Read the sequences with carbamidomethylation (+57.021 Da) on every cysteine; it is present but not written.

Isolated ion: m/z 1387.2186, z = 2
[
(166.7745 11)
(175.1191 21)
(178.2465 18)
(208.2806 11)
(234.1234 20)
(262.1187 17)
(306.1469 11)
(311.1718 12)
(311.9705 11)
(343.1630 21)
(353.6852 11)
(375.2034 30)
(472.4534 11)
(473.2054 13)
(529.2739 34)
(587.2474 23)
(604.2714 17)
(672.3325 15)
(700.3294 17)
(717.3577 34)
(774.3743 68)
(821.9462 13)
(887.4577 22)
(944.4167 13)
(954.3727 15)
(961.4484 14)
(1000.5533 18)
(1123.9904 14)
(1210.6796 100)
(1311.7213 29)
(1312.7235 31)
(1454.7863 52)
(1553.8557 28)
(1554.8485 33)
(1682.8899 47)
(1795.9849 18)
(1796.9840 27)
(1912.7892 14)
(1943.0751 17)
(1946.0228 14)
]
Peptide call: NFLDNLNFIEVE[+14.0157]TPILIGSTPEGAR (strong)
Calculated mass: 2772.4334 Da
Bond coverage: 14 of 24
Protein match: Aspartate--tRNA ligase (aspS, A0A2D3NFK7)
Location: 152-176
Precursor neutral mass: 2772.423 Da
Residues whose order the peaks leave open: N1-F2, D4-N5, N7-F8, P14-L16, G18-T20, P21-A24
Fragment assignments:
[
(166.7745 11) (?)
(175.1191 21) (y1)
(178.2465 18) (?)
(208.2806 11) (?)
(234.1234 20) (a2)
(262.1187 17) (b2)
(306.1469 11) (?)
(311.1718 12) (?)
(311.9705 11) (?)
(343.1630 21) (LDN internal)
(353.6852 11) (?)
(375.2034 30) (b3)
(472.4534 11) (?)
(473.2054 13) (b4-NH3)
(529.2739 34) (y5)
(587.2474 23) (b5-NH3)
(604.2714 17) (b5)
(672.3325 15) (?)
(700.3294 17) (b6-NH3)
(717.3577 34) (b6)
(774.3743 68) (y8)
(821.9462 13) (?)
(887.4577 22) (y9)
(944.4167 13) (?)
(954.3727 15) (?)
(961.4484 14) (b8-NH3)
(1000.5533 18) (?)
(1123.9904 14) (?)
(1210.6796 100) (y12)
(1311.7213 29) (y13)
(1312.7235 31) (y13 13C)
(1454.7863 52) (y14)
(1553.8557 28) (y15)
(1554.8485 33) (y15 13C)
(1682.8899 47) (y16)
(1795.9849 18) (y17)
(1796.9840 27) (y17 13C)
(1912.7892 14) (?)
(1943.0751 17) (?)
(1946.0228 14) (?)
]

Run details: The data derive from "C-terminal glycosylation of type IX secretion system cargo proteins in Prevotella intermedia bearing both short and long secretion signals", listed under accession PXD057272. Material from Prevotella intermedia ATCC 25611 = DSM 20706 was analysed. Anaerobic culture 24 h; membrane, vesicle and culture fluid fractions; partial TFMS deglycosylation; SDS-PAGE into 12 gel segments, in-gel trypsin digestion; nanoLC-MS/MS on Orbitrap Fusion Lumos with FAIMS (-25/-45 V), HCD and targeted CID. Digestion of the proteins employed trypsin. These spectra were measured on Orbitrap Fusion Lumos.